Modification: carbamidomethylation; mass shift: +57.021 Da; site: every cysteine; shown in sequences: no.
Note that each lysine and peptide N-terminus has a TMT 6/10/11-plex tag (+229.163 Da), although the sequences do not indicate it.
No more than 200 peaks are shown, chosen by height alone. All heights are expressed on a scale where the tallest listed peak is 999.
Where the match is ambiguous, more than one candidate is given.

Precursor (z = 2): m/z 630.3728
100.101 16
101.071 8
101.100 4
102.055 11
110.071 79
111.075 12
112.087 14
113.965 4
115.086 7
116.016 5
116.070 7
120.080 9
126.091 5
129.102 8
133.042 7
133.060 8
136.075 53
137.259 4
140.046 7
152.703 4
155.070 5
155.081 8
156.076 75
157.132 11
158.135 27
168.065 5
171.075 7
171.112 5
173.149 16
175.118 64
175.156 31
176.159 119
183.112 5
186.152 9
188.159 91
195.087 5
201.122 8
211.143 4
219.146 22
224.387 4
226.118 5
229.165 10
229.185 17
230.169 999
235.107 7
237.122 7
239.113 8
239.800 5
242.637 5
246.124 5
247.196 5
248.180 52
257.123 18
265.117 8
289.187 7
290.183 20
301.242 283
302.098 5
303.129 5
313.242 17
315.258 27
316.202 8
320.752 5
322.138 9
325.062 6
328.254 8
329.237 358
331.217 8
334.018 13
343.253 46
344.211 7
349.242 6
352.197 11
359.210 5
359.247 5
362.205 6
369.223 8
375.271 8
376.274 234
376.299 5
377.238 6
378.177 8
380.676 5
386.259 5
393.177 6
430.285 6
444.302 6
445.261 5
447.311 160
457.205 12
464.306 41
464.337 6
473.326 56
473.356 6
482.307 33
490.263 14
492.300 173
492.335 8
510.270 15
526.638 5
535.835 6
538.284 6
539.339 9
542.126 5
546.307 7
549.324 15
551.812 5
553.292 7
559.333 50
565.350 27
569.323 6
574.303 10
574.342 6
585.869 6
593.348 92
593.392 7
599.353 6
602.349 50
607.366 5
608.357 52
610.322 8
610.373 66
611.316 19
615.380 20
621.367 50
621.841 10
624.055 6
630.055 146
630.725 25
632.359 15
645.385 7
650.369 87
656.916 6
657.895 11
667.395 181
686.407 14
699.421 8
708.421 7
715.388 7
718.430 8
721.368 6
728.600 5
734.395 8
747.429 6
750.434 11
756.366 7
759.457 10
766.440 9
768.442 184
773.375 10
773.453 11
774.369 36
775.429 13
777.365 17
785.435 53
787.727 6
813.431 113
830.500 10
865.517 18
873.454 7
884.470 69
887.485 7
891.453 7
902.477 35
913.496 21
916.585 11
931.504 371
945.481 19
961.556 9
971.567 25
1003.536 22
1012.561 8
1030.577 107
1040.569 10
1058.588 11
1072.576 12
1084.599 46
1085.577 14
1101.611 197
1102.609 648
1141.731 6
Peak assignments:
376.274,y1 +K
447.311,y2 +A
610.373,y3 +Y
667.395,y4 +G
768.442,y5 +T
931.504,y6 +Y
329.237,b1 +V
492.300,b2 +Y
593.348,b3 +T
650.369,b4 +G
813.431,b5 +Y
884.470,b6 +A
359.247,y1-NH3
430.285,y2-NH3
750.434,y5-H2O
913.496,y6-H2O
632.359,b4-H2O
301.242,a1
464.306,a2
565.350,a3
785.435,a5
621.367,prec-H2O(2+)
235.107,int YA
237.122,int YT-CO
265.117,int YT
322.138,int YTG
393.177,int TGYA
136.075,imm Y
230.169,cleaved tag
Best candidate: VYTGYAK
Reliability: very strong
Elemental formula: C54[13C]8H96N10[15N]2O15
Share of listed intensity explained: 53%
Protein: Uncharacterized protein (NEMVEDRAFT_v1g242575, A7S3D2)
Protein's organism: Nematostella vectensis

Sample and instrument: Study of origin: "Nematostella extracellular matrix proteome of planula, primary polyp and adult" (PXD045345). Origin (species): Nematostella vectensis. The digest was prepared with trypsin. The measurements were made on Q Exactive.